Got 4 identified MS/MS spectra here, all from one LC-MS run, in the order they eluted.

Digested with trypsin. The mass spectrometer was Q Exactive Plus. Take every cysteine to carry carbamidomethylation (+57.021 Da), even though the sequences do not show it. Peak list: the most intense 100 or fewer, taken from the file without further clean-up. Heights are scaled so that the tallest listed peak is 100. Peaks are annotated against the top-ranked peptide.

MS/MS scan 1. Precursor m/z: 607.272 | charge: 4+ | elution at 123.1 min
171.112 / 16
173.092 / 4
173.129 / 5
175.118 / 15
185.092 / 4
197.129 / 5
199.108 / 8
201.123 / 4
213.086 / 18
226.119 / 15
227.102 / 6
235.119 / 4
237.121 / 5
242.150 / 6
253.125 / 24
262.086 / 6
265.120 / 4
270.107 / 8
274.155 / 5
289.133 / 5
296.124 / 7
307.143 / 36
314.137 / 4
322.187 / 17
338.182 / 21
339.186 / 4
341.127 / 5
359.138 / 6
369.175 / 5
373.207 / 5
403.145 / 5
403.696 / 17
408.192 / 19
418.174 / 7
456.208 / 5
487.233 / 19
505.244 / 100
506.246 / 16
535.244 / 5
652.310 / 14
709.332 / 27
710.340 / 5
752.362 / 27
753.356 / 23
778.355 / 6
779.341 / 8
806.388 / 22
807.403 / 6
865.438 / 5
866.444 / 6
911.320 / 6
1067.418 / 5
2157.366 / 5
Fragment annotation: 307.143 [y2 +CK] | 408.192 [y3 +T] | 505.244 [y4 +P] | 253.125 [y4++] | 652.310 [y5 +F] | 709.332 [y6 +G] | 806.388 [y7 +P] | 403.696 [y7++] | 369.175 [b4] | 456.208 [b5 +S] | 289.133 [y2-H2O] | 487.233 [y4-H2O] | 171.112 [int. PT-CO] | 185.092 [int. SP] | 199.108 [int. PT] | 213.086 [int. PD] | 262.086 [int. TC] | 270.107 [int. GPD] | 341.127 [int. PTC-H2O] | 359.138 [int. PTC] | 506.246 [y4 isotope] | 710.340 [y6 isotope]
Call: VGPDSVQCYHFGWSPGFPTCK (strong)
Theoretical neutral mass: 2425.0620 Da | Intensity explained: 61% | Neutral mass: 2425.059 Da | Order not shown by the fragments: V1-D4, V6-S14, C20-K21

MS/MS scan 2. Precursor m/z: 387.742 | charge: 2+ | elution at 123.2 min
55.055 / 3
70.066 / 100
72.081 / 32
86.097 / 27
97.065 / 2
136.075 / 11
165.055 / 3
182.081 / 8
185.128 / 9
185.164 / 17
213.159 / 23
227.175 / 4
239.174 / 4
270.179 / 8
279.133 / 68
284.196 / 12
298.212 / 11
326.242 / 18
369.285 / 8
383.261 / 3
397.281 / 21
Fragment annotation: 279.133 [y2 +M[Oxidation]L] | 227.175 [b2 +LL] | 284.196 [b3 +G] | 383.261 [b4 +V] | 270.179 [int. LGV] | 72.081 [imm. V] | 86.097 [imm. L/I]
Call: LLGVLM[Oxidation]L (strong)
Theoretical neutral mass: 773.4721 Da | Intensity explained: 40% | Neutral mass: 773.469 Da | Order not shown by the fragments: M6-L7

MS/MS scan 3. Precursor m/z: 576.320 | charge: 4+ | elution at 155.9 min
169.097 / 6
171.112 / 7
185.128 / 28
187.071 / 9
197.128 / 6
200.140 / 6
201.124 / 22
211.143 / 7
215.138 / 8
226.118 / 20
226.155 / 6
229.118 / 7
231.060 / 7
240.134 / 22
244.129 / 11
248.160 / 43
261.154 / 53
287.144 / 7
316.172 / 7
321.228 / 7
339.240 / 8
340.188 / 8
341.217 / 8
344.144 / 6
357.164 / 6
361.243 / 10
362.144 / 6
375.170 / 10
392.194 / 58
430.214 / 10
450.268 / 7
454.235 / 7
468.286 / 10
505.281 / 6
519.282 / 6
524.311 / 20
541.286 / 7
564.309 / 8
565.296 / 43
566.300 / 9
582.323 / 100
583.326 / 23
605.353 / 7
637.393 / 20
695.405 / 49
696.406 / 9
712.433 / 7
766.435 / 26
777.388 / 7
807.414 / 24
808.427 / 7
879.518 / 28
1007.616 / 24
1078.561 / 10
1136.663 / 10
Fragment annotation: 248.160 [y2 +TK] | 361.243 [y3 +I] | 524.311 [y4 +Y] | 637.393 [y5 +I] | 766.435 [y6 +E] | 879.518 [y7 +L] | 1007.616 [y8 +K] | 1136.663 [y9 +E] | 226.155 [b2 +KP] | 339.240 [b3 +I] | 468.286 [b4 +E] | 582.323 [b5 +N] | 695.405 [b6 +I] | 1078.561 [b18++] | 321.228 [b3-H2O] | 450.268 [b4-H2O] | 564.309 [b5-H2O] | 565.296 [b5-NH3] | 197.128 [int. IT-H2O] | 201.124 [int. DI-CO] | 211.143 [int. PI] | 215.138 [int. IT] | 229.118 [int. DI] | 231.060 [int. DD] | 340.188 [int. PIE] | 344.144 [int. DDI] | 519.282 [int. LEIY] | 566.300 [b5-NH3 isotope] | 583.326 [b5 isotope] | 696.406 [b6 isotope]
Call: KPIENIQDDIEKLEIYITK (very strong)
Theoretical neutral mass: 2301.2468 Da | Intensity explained: 61% | Neutral mass: 2301.251 Da | Order not shown by the fragments: K1-P2, Q7-I10

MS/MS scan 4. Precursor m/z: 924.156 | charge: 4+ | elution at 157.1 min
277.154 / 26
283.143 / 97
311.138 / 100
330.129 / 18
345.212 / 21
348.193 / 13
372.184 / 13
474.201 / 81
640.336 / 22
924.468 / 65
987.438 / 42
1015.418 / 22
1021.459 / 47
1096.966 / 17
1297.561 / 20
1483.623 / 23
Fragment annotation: 345.212 [y3 +TPK] | 640.336 [y6 +TGH] | 1021.459 [y9 +HED] | 1483.623 [y13] | 1015.418 [y18++] | 1096.966 [y19++ +Y] | 1297.561 [y22++ +TWN] | 311.138 [b2 +FY] | 474.201 [b3 +Y] | 987.438 [b8] | 283.143 [a2] | 277.154 [int. YI] | 330.129 [int. AEE] | 348.193 [int. YIA]
Call: FYYIAAEEITWNYAEFAQSEMDHEDTGHTPK (strong)
Theoretical neutral mass: 3692.6042 Da | Intensity explained: 88% | Neutral mass: 3692.595 Da | Order not shown by the fragments: F1-Y2, I4-E8, T10-N12, A14-Q18, S19-D22, H23-D25, T26-H28, T29-K31